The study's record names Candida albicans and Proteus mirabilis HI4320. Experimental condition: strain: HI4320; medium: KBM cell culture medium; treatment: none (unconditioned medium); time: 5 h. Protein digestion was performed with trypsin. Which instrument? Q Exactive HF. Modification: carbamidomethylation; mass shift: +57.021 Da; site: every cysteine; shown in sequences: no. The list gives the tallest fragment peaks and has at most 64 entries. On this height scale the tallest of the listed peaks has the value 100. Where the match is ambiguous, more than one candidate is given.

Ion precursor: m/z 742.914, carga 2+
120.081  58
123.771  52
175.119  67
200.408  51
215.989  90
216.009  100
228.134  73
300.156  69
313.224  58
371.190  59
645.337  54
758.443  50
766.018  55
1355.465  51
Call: IGGITGDILGNWLR
Certainty: 90%
Calculated mass: 1483.8147 Da
Bond coverage: 4 of 13
Protein: Acetyltransferase (PMI0156, B4EU94)
Protein positions: 48-61
Organism: Proteus mirabilis
Observed mass: 1483.813 Da
Fragment ions: {"228.134": "b3", "175.119": "y1", "645.337": "y5", "758.443": "y6"}